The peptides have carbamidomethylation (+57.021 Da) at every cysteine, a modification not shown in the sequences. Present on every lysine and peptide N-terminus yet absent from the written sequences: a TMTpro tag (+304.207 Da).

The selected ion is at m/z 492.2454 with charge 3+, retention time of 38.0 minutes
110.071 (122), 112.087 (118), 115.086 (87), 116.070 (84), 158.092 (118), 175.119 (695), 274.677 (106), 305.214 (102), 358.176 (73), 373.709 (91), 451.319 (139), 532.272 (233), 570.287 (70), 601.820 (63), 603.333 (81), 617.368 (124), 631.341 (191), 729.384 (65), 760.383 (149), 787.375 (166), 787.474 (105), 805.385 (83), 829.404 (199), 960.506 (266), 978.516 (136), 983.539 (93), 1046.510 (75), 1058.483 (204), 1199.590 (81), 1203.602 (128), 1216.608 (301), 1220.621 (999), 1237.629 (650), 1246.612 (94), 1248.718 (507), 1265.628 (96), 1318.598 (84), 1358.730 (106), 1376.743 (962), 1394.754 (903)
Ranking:
#1 SRS[Phospho]EVDLER: 0.98
Mods: phosphorylation on S3
Elemental formula: C51[13C]7H101N16[15N]2O24P
Monoisotopic mass: 1473.7149 Da
Share of listed intensity explained: 31%
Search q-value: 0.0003
Protein match: GMP reductase 1 (Gmpr, Q9Z244)
Organism: Rattus norvegicus
Neutral mass: 1473.714 Da
Ion assignments: 112.087 = R-NH3 immonium, 158.092 = y1-NH3, 175.119 = y1, 274.677 = b2 2+, 305.214 = whole tag, 358.176 = b3 2+, 373.709 = b4-H3PO4 2+, 532.272 = y4, 601.820 = b8-H3PO4 2+, 617.368 = b3-H3PO4, 631.341 = y5, 760.383 = y6, 829.404 = y7-H3PO4, 960.506 = b6-H3PO4, 1058.483 = b6

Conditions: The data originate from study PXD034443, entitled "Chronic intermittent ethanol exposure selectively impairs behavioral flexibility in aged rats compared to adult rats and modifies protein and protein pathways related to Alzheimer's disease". Derived from Rattus norvegicus. Sample details: material: hippocampus; time: young adult (8 weeks old at start); extract: phosphopeptide enrichment; tmt mix: ethanol gavage and water gavage rats; fraction: 3. For digestion, trypsin was used. Analysis was carried out on Q Exactive HF.